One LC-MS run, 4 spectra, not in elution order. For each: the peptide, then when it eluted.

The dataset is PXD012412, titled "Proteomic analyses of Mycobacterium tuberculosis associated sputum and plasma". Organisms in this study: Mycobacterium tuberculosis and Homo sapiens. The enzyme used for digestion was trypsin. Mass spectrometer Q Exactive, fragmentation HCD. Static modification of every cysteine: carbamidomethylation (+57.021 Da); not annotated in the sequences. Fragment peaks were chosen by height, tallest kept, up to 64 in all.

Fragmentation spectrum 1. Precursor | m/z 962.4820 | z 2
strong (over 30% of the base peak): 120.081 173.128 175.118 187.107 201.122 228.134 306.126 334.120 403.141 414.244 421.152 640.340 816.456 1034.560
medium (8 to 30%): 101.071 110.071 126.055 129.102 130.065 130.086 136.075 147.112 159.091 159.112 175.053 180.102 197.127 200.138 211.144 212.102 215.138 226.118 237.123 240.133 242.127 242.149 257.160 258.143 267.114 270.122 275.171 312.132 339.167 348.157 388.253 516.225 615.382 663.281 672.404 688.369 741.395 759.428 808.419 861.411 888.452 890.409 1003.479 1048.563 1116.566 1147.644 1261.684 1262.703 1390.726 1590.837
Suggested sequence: M[+15.9949]WSIENIAFGSGGGLLQK
Estimated probability: 0.98
What each peak is: 101.071: imm. Q, 120.081: imm. F, 129.102: y1-H2O, 130.086: y1-NH3, 147.112: y1, 159.091: imm. W, 173.128: int. SI-CO, 200.138: int. NI-CO, 201.122: int. SI, 228.134: int. NI, 242.149: int. LQ, 257.160: y2-H2O, 258.143: y2-NH3, 270.122: b2-CH4SO, 275.171: y2, 306.126: a2, 334.120: b2, 388.253: y3, 403.141: b3-H2O, 421.152: b3, 516.225: b4-H2O, 615.382: y6, 663.281: b5, 672.404: y7, 759.428: y8, 816.456: y9, 890.409: b7, 1034.560: y11, 1147.644: y12, 1261.684: y13, 1390.726: y14, 1590.837: y16
RT (min): 103.8

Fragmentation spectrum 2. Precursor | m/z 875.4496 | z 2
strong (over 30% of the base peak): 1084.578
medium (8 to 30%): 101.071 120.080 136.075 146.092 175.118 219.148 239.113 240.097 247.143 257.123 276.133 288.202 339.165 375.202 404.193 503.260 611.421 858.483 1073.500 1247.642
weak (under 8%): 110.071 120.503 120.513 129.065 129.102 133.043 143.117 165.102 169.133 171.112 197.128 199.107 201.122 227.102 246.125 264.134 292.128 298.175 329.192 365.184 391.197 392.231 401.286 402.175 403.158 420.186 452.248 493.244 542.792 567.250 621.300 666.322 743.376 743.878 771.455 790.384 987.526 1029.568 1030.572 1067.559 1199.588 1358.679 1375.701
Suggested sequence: VFQQYPESCPLIIR
Estimated probability: 0.99
What each peak is: 101.071: imm. Q, 120.080: imm. F, 133.043: imm. C(cam), 136.075: imm. Y, 175.118: y1, 199.107: int. PE-CO, 219.148: a2, 227.102: int. PE, 247.143: b2, 257.123: int. QQ, 264.134: int. QY-CO, 276.133: int. FQ, 288.202: y2, 292.128: int. QY, 375.202: b3, 401.286: y3, 404.193: int. FQQ, 420.186: int. QQY, 503.260: b4, 542.792: y9++, 567.250: int. FQQY, 611.421: y5, 666.322: b5, 743.376: y12-H2O++, 743.878: y12-H2O++ 13C, 771.455: y6, 858.483: y7, 987.526: y8, 1067.559: y9-NH3, 1084.578: y9, 1247.642: y10, 1358.679: y11-NH3, 1375.701: y11
RT (min): 74.0

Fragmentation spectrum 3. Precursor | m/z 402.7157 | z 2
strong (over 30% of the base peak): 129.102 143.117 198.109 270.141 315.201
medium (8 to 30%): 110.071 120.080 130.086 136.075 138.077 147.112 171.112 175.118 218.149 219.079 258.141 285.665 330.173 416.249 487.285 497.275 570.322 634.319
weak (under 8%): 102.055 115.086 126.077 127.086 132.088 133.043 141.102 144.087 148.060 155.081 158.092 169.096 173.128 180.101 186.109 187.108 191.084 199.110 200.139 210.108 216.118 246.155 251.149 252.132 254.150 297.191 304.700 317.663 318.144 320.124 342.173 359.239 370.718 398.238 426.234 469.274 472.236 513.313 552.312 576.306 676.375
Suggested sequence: GLM[+15.9949]ATPAK
Estimated probability: 0.99
What each peak is: 129.102: y1-H2O, 130.086: y1-NH3, 143.117: a2, 147.112: y1, 171.112: b2, 200.139: y2-H2O, 218.149: y2, 252.132: int. ATP-H2O, 254.150: b3-CH4SO, 270.141: int. ATP, 285.665: y6-CH4SO++, 297.191: y3-H2O, 315.201: y3, 317.663: y6++, 318.144: b3, 320.124: int. M[+15.9949]AT, 370.718: prec-CH4SO++, 398.238: y4-H2O, 416.249: y4, 426.234: b5-CH4SO, 469.274: y5-H2O, 487.285: y5, 570.322: y6-CH4SO, 634.319: y6
RT (min): 33.7

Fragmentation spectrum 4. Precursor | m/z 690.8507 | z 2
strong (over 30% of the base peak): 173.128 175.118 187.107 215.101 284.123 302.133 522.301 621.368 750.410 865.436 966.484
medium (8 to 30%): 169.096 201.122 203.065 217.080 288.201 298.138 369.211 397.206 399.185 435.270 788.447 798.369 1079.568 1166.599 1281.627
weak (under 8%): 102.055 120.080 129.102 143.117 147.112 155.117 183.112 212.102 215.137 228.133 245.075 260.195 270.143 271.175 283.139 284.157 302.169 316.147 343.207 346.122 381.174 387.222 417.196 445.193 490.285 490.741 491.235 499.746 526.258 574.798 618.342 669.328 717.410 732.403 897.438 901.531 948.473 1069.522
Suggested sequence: VDSLTDEVSFLR
Estimated probability: 0.99
What each peak is: 102.055: imm. E, 120.080: imm. F, 173.128: int. SL-CO, 175.118: y1, 183.112: int. SL-H2O, 187.107: a2, 201.122: int. SL, 203.065: int. DS, 215.101: b2, 215.137: int. LT, 217.080: int. TD, 245.075: int. DE, 271.175: y2-NH3, 284.123: b3-H2O, 284.157: int. SLT-H2O, 288.201: y2, 298.138: int. DSL-H2O, 302.133: b3, 302.169: int. SLT, 316.147: int. DSL, 346.122: int. TDE, 397.206: b4-H2O, 417.196: int. DSLT, 435.270: y3, 445.193: int. TDEV, 522.301: y4, 574.798: y10-H2O++, 621.368: y5, 732.403: y6-H2O, 750.410: y6, 865.436: y7, 948.473: y8-H2O, 966.484: y8, 1079.568: y9, 1166.599: y10, 1281.627: y11
RT (min): 82.8